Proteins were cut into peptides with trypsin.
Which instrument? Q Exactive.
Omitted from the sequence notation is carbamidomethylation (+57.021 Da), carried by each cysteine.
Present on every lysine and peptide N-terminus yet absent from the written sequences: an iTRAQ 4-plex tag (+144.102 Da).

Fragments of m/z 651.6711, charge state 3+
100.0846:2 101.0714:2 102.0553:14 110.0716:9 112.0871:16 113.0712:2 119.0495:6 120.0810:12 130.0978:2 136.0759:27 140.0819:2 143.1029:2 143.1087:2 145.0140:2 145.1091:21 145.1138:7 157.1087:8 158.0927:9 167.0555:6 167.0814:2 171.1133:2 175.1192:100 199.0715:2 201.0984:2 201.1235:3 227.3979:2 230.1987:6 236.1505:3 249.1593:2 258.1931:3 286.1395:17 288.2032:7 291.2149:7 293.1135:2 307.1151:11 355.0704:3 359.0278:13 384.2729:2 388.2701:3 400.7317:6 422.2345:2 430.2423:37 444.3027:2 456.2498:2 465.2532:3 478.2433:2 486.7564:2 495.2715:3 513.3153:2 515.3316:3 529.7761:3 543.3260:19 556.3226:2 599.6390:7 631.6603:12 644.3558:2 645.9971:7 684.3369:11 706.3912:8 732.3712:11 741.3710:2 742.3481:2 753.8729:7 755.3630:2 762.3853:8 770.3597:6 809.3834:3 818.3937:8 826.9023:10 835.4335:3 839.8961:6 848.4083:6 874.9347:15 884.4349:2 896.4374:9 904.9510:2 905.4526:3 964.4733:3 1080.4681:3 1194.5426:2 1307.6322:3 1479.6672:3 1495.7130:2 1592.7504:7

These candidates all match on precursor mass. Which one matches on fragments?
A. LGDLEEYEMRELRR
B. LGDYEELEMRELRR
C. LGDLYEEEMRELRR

Answer: C
Matched ions (b and y): 10 for A, 9 for B and 12 for C.

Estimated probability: 99%
Marked peaks: y1+ 175.12; y3+ 444.30; y7++ 495.27; y11++ 762.39; y13++ 848.41; b1+ 258.19; b3+ 430.24; b4+ 543.33; b5+ 706.39; b6+ 835.43; b7+ 964.47; b11++ 755.36; y1-H2O+ 157.11; y1-NH3+ 158.09; y4-NH3+ 556.32; y6-NH3++ 422.23; y7-NH3++ 486.76; y11-NH3++ 753.87; y13-NH3++ 839.90; a1+ 230.20; a4+ 515.33; precursor-NH3+++ 646.00; int. GDL 286.14; int. YE 293.11; Imm-E 102.06; Imm-R-NH3 112.09; Imm-Y 136.08; whole tag 145.11